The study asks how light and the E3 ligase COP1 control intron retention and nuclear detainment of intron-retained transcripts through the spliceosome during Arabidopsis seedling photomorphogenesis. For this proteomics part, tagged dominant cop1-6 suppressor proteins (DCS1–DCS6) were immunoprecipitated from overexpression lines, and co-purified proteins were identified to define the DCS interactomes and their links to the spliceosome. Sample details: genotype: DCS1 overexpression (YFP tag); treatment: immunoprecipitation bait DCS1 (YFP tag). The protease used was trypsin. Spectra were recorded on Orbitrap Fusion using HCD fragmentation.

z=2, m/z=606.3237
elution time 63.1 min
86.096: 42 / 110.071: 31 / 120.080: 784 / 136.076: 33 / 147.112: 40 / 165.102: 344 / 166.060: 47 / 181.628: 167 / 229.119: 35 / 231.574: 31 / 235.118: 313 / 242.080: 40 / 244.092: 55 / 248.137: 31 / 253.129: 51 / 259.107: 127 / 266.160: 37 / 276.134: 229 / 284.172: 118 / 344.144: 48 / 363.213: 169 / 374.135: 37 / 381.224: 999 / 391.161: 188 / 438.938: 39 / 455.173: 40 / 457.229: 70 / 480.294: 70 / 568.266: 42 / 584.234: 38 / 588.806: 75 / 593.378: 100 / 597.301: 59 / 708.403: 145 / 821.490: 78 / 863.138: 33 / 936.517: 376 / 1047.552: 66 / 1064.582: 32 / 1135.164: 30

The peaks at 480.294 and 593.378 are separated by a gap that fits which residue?
The gap amounts to 113.084; the matching residue is leucine or isoleucine (L/I) at residue mass 113.084.

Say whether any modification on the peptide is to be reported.
No reportable modification.

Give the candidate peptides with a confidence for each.
FQDLDLVPHK (0.99)

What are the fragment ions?
381.224 (y3) | 120.080 (imm(F)) | 936.517 (y8) | 235.118 (int(PH)) | 276.134 (b2) | 391.161 (b3) | 363.213 (y3-18) | 708.403 (y6) | 259.107 (b2-17) | 284.172 (y2) | 593.378 (y5) | 821.490 (y7) | 480.294 (y4) | 457.229 (int(DLDL)) | 1047.552 (y9-17) | 244.092 (int(QD)) | 344.144 (int(DLD)) | 86.096 (imm(L/I)) | 147.112 (y1) | 266.160 (y2-18) | 374.135 (b3-17) | 229.119 (int(DL)) | 1064.582 (y9) | 248.137 (a2) | 110.071 (imm(H))

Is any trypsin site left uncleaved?
Missed sites: 0.

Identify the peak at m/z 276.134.
Assignment for m/z 276.134: b2, i.e. the first 2 residues (FQ), charge 1+.